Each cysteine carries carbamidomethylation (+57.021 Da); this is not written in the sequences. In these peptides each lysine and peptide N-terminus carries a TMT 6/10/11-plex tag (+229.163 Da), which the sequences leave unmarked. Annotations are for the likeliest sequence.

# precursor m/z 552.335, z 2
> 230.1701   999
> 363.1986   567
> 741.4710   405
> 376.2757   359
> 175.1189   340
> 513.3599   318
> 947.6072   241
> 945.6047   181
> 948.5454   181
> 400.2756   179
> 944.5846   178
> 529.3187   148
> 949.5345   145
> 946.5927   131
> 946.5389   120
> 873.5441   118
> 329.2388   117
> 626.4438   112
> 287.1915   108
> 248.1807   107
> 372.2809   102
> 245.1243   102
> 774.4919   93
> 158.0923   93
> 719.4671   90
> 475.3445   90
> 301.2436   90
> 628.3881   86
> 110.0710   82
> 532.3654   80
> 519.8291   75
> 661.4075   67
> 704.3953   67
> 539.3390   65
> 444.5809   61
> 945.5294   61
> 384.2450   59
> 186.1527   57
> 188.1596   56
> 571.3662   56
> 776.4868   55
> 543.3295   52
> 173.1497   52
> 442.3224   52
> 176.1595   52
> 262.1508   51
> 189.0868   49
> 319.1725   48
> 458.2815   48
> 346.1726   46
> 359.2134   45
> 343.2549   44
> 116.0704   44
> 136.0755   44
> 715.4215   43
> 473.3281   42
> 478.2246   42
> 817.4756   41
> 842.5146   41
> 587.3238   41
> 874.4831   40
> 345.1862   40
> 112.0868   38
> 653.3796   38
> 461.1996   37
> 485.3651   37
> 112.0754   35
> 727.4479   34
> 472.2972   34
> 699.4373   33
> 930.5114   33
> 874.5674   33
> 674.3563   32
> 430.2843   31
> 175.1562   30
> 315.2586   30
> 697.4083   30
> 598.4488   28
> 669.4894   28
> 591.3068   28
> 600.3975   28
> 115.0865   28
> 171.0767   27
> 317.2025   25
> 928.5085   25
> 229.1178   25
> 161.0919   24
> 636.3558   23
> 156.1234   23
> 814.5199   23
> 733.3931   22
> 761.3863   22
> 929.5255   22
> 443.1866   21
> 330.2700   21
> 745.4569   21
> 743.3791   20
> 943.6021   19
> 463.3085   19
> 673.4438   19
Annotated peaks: 112.0868 (R-NH3 immonium); 158.0923 (y1-NH3); 175.1189 (y1); 230.1701 (tag ion); 245.1243 (y2-NH3); 262.1508 (y2); 287.1915 (b1); 345.1862 (y3-H2O); 346.1726 (y3-NH3); 363.1986 (y3); 372.2809 (a2); 400.2756 (b2); 461.1996 (y4-NH3); 478.2246 (y4); 485.3651 (a3); 513.3599 (b3); 543.3295 (p-H2O^2); 591.3068 (y5); 598.4488 (a4); 626.4438 (b4); 704.3953 (y6); 741.4710 (b5); 814.5199 (a6); 817.4756 (y7); 842.5146 (b6)
Candidate: GILLDTSR
Match confidence: 0.50
Competing matches: GILIDTSR [0.50]
These differ only by I and L, which have the same mass.
Neutral mass: 1102.655 Da

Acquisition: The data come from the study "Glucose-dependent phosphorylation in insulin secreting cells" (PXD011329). The sample was taken from Rattus norvegicus. Experimental condition: strain: INS-1E; material: cell lysate; medium: Krebs-Ringer bicarbonate HEPES buffer; multiplexed conditions: high glucose 16.7 mM and low glucose 2.5 mM at 5, 30 and 60 min. Protease: trypsin. Instrument = LTQ Orbitrap Elite.